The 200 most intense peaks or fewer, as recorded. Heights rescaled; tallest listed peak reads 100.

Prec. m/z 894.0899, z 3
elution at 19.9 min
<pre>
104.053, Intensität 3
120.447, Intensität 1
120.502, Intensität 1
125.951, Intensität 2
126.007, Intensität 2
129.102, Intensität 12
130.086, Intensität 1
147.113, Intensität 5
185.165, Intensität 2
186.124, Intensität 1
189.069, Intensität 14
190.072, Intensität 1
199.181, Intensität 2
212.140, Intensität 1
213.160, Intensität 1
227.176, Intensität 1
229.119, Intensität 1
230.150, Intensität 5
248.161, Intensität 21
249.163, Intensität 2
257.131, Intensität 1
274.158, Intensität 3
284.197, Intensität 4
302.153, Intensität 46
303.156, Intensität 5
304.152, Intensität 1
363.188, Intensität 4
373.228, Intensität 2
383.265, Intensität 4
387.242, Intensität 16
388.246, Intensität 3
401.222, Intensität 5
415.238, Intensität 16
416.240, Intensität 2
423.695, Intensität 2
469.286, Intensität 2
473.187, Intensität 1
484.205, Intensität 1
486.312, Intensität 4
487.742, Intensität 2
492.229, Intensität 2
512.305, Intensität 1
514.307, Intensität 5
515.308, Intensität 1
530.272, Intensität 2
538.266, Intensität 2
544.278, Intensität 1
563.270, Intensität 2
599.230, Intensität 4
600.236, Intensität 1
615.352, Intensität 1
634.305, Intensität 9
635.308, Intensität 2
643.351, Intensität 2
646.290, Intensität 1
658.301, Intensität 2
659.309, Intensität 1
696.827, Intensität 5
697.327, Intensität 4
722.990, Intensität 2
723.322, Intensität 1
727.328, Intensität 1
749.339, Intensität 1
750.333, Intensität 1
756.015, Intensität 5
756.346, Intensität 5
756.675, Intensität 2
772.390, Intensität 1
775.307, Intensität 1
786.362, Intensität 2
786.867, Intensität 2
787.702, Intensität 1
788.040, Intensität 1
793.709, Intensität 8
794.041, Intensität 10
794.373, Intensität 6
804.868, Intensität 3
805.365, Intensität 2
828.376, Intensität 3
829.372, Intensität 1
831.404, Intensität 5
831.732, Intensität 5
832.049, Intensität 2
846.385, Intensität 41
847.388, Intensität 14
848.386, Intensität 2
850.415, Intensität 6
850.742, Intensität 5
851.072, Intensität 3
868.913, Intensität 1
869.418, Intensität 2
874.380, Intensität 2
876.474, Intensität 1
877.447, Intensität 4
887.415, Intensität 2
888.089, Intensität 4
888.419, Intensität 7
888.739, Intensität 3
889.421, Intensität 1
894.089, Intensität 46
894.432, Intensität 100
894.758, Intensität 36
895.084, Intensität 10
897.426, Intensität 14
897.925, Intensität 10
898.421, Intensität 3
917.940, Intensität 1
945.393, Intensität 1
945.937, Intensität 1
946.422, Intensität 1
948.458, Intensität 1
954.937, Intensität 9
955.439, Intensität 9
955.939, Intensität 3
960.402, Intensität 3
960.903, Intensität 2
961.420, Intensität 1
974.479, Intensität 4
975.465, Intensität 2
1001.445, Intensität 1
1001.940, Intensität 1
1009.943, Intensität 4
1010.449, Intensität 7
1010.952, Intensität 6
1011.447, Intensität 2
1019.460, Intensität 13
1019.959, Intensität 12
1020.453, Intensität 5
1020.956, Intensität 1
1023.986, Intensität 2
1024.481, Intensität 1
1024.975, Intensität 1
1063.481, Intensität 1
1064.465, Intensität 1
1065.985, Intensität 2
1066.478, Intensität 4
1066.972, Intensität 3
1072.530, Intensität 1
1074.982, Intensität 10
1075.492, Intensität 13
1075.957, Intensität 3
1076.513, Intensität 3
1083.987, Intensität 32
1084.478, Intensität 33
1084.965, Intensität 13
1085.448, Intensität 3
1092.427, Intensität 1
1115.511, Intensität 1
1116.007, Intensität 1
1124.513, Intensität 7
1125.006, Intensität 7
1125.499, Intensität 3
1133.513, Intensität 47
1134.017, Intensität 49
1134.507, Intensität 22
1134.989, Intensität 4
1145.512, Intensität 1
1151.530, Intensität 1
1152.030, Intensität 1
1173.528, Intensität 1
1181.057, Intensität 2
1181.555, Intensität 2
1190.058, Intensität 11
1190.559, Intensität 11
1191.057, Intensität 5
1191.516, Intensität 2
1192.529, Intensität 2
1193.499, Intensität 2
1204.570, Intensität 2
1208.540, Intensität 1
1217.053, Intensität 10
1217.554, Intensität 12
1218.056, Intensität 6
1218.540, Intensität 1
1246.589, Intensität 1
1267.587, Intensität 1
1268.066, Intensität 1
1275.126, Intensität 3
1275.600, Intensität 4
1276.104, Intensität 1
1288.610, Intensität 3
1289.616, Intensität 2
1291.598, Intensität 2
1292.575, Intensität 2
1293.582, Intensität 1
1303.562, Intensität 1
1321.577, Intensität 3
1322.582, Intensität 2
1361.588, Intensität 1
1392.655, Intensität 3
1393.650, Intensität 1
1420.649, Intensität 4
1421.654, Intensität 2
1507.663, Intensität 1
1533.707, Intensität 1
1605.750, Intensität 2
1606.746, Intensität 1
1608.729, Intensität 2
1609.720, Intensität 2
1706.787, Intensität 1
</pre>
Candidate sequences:
1. MGLIVEEDGKTDTSETKPDAAEDTK: 99%
Modified residues: none
Formula: C110H182N28O47S
Calculated monoisotopic mass: 2679.2433 Da
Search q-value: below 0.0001
Source protein: CBS domain containing protein (Celly_1565, F0R9Q7)
Position in protein: 363-387
Protein's organism: Cellulophaga lytica
Neutral mass: 2679.248 Da
Explained peaks: 104.053 = Imm-M, 129.102 = y1-H2O, 130.086 = y1-NH3, 147.113 = y1, 185.165 = int. IV-CO, 186.124 = int. GK, 189.069 = b2, 190.072 = b2 isotope, 199.181 = int. LI-CO, 213.160 = int. IV, 227.176 = int. LI, 229.119 = int. VE, 230.150 = y2-H2O, 248.161 = y2, 249.163 = y2 isotope, 274.158 = a3, 284.197 = int. GLI, 302.153 = b3, 303.156 = b3 isotope, 363.188 = y3, 383.265 = int. GLIV, 387.242 = a4, 388.246 = a4 isotope, 415.238 = b4, 416.240 = b4 isotope, 423.695 = y8^2, 473.187 = int. VEED, 484.205 = int. PDAAE, 486.312 = a5, 487.742 = y9^2, 492.229 = y4, 514.307 = b5, 515.308 = b5 isotope, 538.266 = y10^2, 563.270 = y5, 599.230 = int. PDAAED, 600.236 = int. PDAAED isotope, 615.352 = a6, 634.305 = y6, 635.308 = y6 isotope, 643.351 = b6, 696.827 = y13^2, 697.327 = y13^2 isotope, 749.339 = y7, 772.390 = b7, 793.709 = y22^3, 794.041 = y22^3 isotope, 794.373 = y22^3 2nd isotope, 804.868 = y15^2, 805.365 = y15^2 isotope, 828.376 = y8-H2O, 829.372 = y8-H2O isotope, 831.404 = y23^3, 831.732 = y23^3 isotope, 846.385 = y8, 847.388 = y8 isotope, 848.386 = y8 2nd isotope, 850.415 = y24^3, 850.742 = y24^3 isotope, 851.072 = y24^3 2nd isotope, 868.913 = y16^2, 869.418 = b8-H2O, 887.415 = b8, 888.089 = prec-H2O^3, 888.419 = prec-H2O^3 isotope, 894.089 = prec^3, 897.426 = y17^2, 897.925 = y17^2 isotope, 898.421 = y17^2 2nd isotope, 917.940 = b17^2, 945.937 = y18-H2O^2, 946.422 = y18-NH3^2, 954.937 = y18^2, 955.439 = y18^2 isotope, 955.939 = y18^2 2nd isotope, 974.479 = y9, 1010.449 = y19-H2O^2, 1010.952 = y19-H2O^2 isotope, 1011.447 = y19-H2O^2 2nd isotope, 1019.460 = y19^2, 1019.959 = y19^2 isotope, 1020.453 = y19^2 2nd isotope, 1020.956 = y19^2 3rd isotope, 1023.986 = b19^2, 1024.481 = b19^2 isotope, 1024.975 = b19^2 2nd isotope, 1072.530 = b10, 1074.982 = y20-H2O^2, 1075.492 = y20-H2O^2 isotope, 1083.987 = y20^2, 1124.513 = y21-H2O^2, 1125.006 = y21-H2O^2 isotope, 1125.499 = y21-H2O^2 2nd isotope, 1133.513 = y21^2, 1134.017 = y21^2 isotope, 1181.057 = y22-H2O^2, 1181.555 = y22-H2O^2 isotope, 1190.058 = y22^2, 1190.559 = y22^2 isotope, 1191.057 = y22^2 2nd isotope, 1204.570 = y11, 1208.540 = b23-NH3^2, 1217.053 = b23^2, 1217.554 = b23^2 isotope, 1218.056 = b23^2 2nd isotope, 1246.589 = y23^2, 1267.587 = b24^2, 1288.610 = b12, 1289.616 = b12 isotope, 1291.598 = y12, 1392.655 = y13, 1393.650 = y13 isotope, 1507.663 = y14, 1605.750 = b15, 1606.746 = b15 isotope, 1608.729 = y15, 1609.720 = y15 isotope, 1706.787 = b16

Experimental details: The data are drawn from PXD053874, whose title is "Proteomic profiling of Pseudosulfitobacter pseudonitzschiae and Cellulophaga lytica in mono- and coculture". Species listed for the study: Cellulophaga lytica and Pseudosulfitobacter pseudonitzschiae. The sample: material: cells from agar colonies; medium: RMAR agar (1.2% agar). Digestion of the proteins employed trypsin. The fragmentation method was HCD, and the measurements were made on Orbitrap Exploris 480.